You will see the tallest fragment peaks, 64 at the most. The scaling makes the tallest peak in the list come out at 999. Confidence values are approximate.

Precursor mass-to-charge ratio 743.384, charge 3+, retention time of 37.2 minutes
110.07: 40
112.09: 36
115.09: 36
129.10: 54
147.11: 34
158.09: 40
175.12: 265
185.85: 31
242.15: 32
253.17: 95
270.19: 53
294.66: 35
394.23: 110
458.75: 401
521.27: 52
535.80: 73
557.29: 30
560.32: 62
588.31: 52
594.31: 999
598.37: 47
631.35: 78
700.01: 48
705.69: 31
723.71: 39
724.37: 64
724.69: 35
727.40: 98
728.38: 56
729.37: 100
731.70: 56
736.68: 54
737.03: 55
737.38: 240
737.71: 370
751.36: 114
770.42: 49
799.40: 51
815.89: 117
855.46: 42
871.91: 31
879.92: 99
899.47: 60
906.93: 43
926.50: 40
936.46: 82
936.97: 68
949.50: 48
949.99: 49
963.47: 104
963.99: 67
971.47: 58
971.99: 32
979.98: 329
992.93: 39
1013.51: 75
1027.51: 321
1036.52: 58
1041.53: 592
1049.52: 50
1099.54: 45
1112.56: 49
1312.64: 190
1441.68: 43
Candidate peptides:
1) IRSLQEQADAAEERAGSLQR (prob. 99%)
Theoretical neutral mass: 2227.1305 Da; Intensity explained: 80%; Bond coverage: 17 of 19; From protein: Tropomyosin 1, alpha (Tpm1, E9Q455); Species: Mus musculus; Measured neutral mass: 2227.130 Da; Residues whose order the peaks leave open: A11-E12, G16-S17
Peak identities: 112.09 (imm. R-NH3); 158.09 (y1-NH3); 175.12 (y1); 242.15 (LQ internal); 253.17 (b2-NH3); 270.19 (b2); 394.23 (y7²⁺); 458.75 (y8²⁺); 521.27 (b9²⁺); 560.32 (y5); 594.31 (y11²⁺); 598.37 (b5); 631.35 (y6); 705.69 (y19³⁺); 727.40 (b6); 737.38 (prec-H2O³⁺); 737.71 (prec-NH3³⁺); 751.36 (y14²⁺); 770.42 (y7-NH3); 799.40 (b14²⁺); 815.89 (y15²⁺); 855.46 (b7); 879.92 (y16²⁺); 899.47 (y8-NH3); 906.93 (b17²⁺); 926.50 (b8); 936.46 (y17²⁺); 963.47 (b18²⁺); 971.47 (y18-NH3²⁺); 979.98 (y18²⁺); 1027.51 (b19²⁺); 1041.53 (b9); 1049.52 (y19-NH3²⁺); 1099.54 (y10-NH3); 1112.56 (b10); 1312.64 (b12); 1441.68 (b13)

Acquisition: Species in the dataset: Homo sapiens and Mus musculus. Protein cleavage by trypsin. Precursors were fragmented using HCD.